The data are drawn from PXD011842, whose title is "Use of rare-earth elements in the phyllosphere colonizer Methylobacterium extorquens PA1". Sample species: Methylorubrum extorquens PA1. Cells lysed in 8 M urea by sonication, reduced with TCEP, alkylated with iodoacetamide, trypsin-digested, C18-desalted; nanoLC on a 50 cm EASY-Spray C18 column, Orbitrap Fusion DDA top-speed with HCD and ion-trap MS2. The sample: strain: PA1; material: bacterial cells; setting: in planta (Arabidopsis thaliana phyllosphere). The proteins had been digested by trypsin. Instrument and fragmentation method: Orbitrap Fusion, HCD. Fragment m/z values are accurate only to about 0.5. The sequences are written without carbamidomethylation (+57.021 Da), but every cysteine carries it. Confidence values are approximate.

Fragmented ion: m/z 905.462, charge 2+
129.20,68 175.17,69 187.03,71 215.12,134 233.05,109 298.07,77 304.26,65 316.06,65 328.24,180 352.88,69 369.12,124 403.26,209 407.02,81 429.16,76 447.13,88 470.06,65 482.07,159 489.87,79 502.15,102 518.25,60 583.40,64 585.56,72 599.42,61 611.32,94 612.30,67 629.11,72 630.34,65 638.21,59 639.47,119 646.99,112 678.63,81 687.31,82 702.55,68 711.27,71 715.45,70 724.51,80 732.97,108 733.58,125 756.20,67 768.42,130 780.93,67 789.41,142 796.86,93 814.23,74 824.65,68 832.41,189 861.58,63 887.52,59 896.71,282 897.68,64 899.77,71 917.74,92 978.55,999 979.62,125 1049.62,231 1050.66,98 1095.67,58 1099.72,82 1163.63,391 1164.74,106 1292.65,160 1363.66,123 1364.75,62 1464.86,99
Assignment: MTLTAENAPLEHVVER
How sure: 99%
Mods: none
Cleavages seen: 12 of 15
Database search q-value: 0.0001
Organism: Methylorubrum extorquens
Residues the ladder does not order: M1-T2, P9-L10, H12-V13
Ions assigned:
129.20,68(?) 175.17,69(y1+) 187.03,71(?) 215.12,134(b2-H2O+) 233.05,109(b2+) 298.07,77(?) 304.26,65(y2+) 316.06,65(?) 328.24,180(b3-H2O+) 352.88,69(?) 369.12,124(?) 403.26,209(y3+) 407.02,81(?) 429.16,76(b4-H2O+) 447.13,88(b4+) 470.06,65(?) 482.07,159(?) 489.87,79(y8++) 502.15,102(?) 518.25,60(b5+) 583.40,64(?) 585.56,72(?) 599.42,61(?) 611.32,94(?) 612.30,67(?) 629.11,72(?) 630.34,65(?) 638.21,59(?) 639.47,119(y5+) 646.99,112(y11++) 678.63,81(?) 687.31,82(?) 702.55,68(?) 711.27,71(?) 715.45,70(?) 724.51,80(?) 732.97,108(y13++) 733.58,125(?) 756.20,67(?) 768.42,130(y6+) 780.93,67(?) 789.41,142(y14++) 796.86,93(?) 814.23,74(?) 824.65,68(?) 832.41,189(b8+) 861.58,63(?) 887.52,59(?) 896.71,282(precursor-H2O++) 897.68,64(?) 899.77,71(?) 917.74,92(?) 978.55,999(y8+) 979.62,125(y8+ 13C) 1049.62,231(y9+) 1050.66,98(y9+ 13C) 1095.67,58(?) 1099.72,82(?) 1163.63,391(y10+) 1164.74,106(y10+ 13C) 1292.65,160(y11+) 1363.66,123(y12+) 1364.75,62(y12+ 13C) 1464.86,99(y13+)